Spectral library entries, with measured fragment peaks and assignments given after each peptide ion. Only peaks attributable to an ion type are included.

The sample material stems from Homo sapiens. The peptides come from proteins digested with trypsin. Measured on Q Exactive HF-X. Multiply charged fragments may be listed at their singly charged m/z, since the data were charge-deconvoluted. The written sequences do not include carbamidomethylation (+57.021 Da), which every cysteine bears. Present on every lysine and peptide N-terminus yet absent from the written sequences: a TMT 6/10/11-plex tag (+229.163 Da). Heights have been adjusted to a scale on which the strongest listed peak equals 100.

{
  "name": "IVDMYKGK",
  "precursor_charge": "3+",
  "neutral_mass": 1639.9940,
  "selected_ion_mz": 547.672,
  "mz": [136.076, 230.170, 315.259, 343.254, 376.275, 433.297, 442.323, 557.350, 688.390, 790.556, 1084.659, 1199.687],
  "intensity": [9, 100, 21, 27, 16, 23, 10, 37, 8, 7, 47, 15],
  "ann": ["imm(Y)", "cleaved tag", "a_1+", "b_1+", "y_1+", "y_2+", "b_2+", "b_3+", "b_4+", "y_3+", "y_5+", "y_6+"]
}
Estimated probability: 0.99

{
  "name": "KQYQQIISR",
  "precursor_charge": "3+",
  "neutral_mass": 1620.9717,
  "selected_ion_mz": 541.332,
  "mz": [101.071, 112.087, 136.076, 158.093, 175.119, 230.170, 715.486, 878.550, 978.615, 1006.610, 1106.675, 1134.669],
  "intensity": [16, 14, 14, 19, 71, 100, 18, 15, 16, 36, 24, 70],
  "ann": ["imm(Q)", "imm(R-NH3)", "imm(Y)", "y_1-NH3+", "y_1+", "cleaved tag", "b_2+", "b_3+", "a_4+", "b_4+", "a_5+", "b_5+"]
}
Estimated probability: 0.99

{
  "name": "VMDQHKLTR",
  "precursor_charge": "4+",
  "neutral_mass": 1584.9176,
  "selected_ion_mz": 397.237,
  "mz": [101.071, 104.053, 110.071, 158.092, 175.119, 230.170, 259.140, 276.166, 301.243, 329.238, 389.250, 460.278, 471.349, 575.305, 675.369, 703.364, 746.508, 883.567, 993.610, 994.599, 1011.625, 1126.651, 1257.692],
  "intensity": [9, 10, 73, 8, 34, 99, 8, 18, 21, 51, 41, 23, 6, 85, 7, 16, 100, 64, 24, 18, 7, 7, 6],
  "ann": ["imm(Q)", "imm(M)", "imm(H)", "y_1-NH3+", "y_1+", "cleaved tag", "y_2-NH3+", "y_2+", "a_1+", "b_1+", "y_3+", "b_2+", "int KL", "b_3+", "a_4+", "b_4+", "y_4+", "y_5+", "y_6-H2O+", "y_6-NH3+", "y_6+", "y_7+", "y_8+"]
}
Estimated probability: 0.99

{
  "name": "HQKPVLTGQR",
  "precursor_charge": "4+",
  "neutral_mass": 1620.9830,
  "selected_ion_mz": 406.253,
  "mz": [101.071, 110.071, 175.119, 184.118, 230.170, 248.148, 339.234, 360.199, 367.229, 461.246, 495.288, 574.331, 673.399, 770.453, 824.551, 852.546, 949.596, 1020.672, 1048.667],
  "intensity": [15, 9, 15, 5, 89, 13, 6, 13, 37, 33, 10, 26, 9, 10, 39, 100, 6, 19, 10],
  "ann": ["imm(Q)", "imm(H)", "y_1+", "b_1++", "cleaved tag", "b_2++", "a_1+", "y_3+", "b_1+", "y_4+", "b_2+", "y_5+", "y_6+", "y_7+", "a_3+", "b_3+", "b_4+", "a_5+", "b_5+"]
}
Estimated probability: 0.99